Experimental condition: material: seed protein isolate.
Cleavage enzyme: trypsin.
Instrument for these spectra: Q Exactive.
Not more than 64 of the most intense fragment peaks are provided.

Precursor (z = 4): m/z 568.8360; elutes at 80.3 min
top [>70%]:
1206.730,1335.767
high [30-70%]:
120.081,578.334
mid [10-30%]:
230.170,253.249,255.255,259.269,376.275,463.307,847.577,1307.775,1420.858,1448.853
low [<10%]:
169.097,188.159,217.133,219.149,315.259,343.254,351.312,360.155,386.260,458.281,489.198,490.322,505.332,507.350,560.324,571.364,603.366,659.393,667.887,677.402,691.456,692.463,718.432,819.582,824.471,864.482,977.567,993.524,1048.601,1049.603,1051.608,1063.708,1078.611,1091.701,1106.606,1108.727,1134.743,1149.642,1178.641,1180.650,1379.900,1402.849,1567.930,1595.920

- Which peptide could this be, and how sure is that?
  * [TMT6plex]-LFK[TMT6plex]PFDELFVDSK[TMT6plex], 0.99

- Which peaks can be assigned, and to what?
  y1 (376.275), y2 (463.307), y3 (578.334), y4 (677.402), y5 (824.471), b1 (343.254), b2 (490.322), b3 (847.577), b5 (1091.701), b6 (1206.730), b7 (1335.767), b8 (1448.853), b9 (1595.920), y3-18 (560.324), y4-18 (659.393), a1 (315.259), a3 (819.582), a5 (1063.708), a7 (1307.775), a8 (1420.858), a9 (1567.930), internal PFD (360.155), internal PFDE (489.198), internal FK[TMT6plex] (505.332), imm(F) (120.081), tag ion (230.170)

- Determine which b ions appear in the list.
  b1, b2, b3, b5, b6, b7, b8 and b9.

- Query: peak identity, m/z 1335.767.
  Assignment for m/z 1335.767: b7, i.e. the first 7 residues (LFKPFDE), charge 1+.

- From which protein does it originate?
  Protein disulfide-isomerase (KIW84_052612, A0A9D4WP68, Pisum sativum), residues 216 to 228; the same sequence is also encoded elsewhere (other genes: 1).

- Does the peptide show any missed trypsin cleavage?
  Missed cleavages: none.